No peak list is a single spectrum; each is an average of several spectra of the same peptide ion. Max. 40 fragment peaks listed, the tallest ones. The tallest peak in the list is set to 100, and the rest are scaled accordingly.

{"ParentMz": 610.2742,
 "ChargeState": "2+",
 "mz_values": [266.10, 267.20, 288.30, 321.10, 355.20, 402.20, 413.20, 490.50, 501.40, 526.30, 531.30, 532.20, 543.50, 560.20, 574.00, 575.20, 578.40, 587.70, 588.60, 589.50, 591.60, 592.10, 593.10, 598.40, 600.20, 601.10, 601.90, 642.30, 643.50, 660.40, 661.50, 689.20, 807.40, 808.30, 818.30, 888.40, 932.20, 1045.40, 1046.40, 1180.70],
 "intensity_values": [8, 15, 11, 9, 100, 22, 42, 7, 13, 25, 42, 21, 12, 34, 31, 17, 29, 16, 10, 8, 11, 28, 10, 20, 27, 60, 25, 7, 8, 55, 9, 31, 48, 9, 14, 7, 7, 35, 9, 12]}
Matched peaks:
* 266.10 = b3
* 288.30 = y2
* 402.20 = y3
* 413.20 = b4
* 526.30 = y8^2+
* 531.30 = y4
* 560.20 = b5
* 601.10 = precursor-H2O^2+
* 642.30 = y5-H2O
* 660.40 = y5
* 661.50 = y5 isotope
* 689.20 = b6
* 807.40 = y6
* 808.30 = y6 isotope
* 818.30 = b7
* 932.20 = b8
* 1045.40 = b9
* 1046.40 = b9 isotope
Possible peptides: {"E[Glu->pyro-Glu]GPM[Oxidation]FEENLR": 0.99}
Mods: cyclisation to pyroglutamate on E1 and oxidation on M4
Formula: C52H78N14O18S
Explained intensity: 52%
Bonds covered: 8 of 9
Protein: Elongation factor 2 (eft201, O14460)
Taxon: Schizosaccharomyces pombe
Order not shown by the fragments: E1-G2

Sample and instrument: The sample comes from Schizosaccharomyces pombe. Fragmentation: CID. Fragment m/z values are accurate only to about 0.5.